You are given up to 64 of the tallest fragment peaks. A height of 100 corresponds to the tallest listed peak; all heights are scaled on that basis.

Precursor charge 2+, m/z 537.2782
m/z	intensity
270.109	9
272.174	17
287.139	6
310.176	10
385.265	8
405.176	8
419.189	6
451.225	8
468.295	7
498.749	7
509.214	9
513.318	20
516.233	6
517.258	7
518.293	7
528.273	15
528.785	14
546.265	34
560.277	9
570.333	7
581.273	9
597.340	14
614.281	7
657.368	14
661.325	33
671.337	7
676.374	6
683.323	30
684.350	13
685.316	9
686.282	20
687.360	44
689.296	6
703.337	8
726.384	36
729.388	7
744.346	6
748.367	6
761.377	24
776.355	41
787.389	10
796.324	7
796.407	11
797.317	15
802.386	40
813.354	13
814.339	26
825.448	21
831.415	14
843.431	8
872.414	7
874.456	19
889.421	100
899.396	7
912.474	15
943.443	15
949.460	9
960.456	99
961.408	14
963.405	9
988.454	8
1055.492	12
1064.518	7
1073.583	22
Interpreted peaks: 889.421: y7; 960.456: y8; 687.360: y5; 802.386: b7; 513.318: y4; 272.174: y2; 943.443: y8-NH3; 528.273: precursor-H2O(2+); 385.265: y3; 872.414: y7-NH3; 689.296: b6
Interpretation: IASDC(+71.04)QLPR [confident, 99%]
Molecular formula: C44H76N14O15S
Calculated mass: 1072.5335 Da
Precursor error: +7.7 ppm
Share of listed intensity explained: 35%
Bond coverage: 6 of 8
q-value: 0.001
Protein: Sodium channel protein type 1 subunit alpha (SCN1A, P35498)
Position in protein: 923-931
Species: Homo sapiens
Observed mass: 1072.542 Da

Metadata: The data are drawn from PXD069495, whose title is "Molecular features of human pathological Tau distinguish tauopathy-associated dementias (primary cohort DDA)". Sample: Homo sapiens. Conditions of this sample: material: cerebral cortex; clinical group: chronic traumatic encephalopathy; extract: sarkosyl-insoluble fraction. Proteins were proteolysed with trypsin. The experiment used timsTOF Pro as its mass spectrometer.